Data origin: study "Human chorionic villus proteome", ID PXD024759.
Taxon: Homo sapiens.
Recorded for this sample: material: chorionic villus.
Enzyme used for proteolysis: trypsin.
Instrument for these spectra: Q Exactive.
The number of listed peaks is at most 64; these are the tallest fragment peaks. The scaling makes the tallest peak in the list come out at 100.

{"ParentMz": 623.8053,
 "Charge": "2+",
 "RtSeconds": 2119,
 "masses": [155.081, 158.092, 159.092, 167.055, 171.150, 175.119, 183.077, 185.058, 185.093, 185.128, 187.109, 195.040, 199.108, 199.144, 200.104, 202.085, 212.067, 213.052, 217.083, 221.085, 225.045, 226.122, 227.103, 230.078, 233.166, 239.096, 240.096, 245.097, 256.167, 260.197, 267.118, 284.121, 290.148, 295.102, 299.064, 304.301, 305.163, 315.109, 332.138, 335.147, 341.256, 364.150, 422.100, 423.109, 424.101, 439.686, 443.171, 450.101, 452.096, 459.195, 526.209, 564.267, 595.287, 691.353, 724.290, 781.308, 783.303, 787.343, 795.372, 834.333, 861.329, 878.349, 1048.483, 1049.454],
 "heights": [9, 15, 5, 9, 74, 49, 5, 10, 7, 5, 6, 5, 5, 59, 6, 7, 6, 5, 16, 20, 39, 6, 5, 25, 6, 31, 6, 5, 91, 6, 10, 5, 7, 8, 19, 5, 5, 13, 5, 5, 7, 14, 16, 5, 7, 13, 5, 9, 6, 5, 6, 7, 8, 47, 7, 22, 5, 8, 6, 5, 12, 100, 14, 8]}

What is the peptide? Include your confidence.
VVGIPGC(+57.02)QTC(+57.02)R
P(correct): 99%

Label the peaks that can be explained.
155.08: PG internal | 158.09: y1-NH3 | 171.15: a2 | 175.12: y1 | 199.14: b2 | 256.17: b3 | 335.15: y2 | 439.69: y7^2+ | 443.17: PGC(+57.02)Q internal | 724.29: y5 | 781.31: y6 | 861.33: y7-NH3 | 878.35: y7 | 1048.48: y9

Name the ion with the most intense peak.
The m/z 878.349 peak is y7, meaning the last 7 residues (PGCQTCR), charge 1+.

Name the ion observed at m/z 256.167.
At m/z 256.167: b3, corresponding to the first 3 residues (VVG), charge 1+.

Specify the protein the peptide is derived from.
Bone marrow proteoglycan (PRG2, P13727), residues 98 to 108.

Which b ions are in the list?
b2 and b3.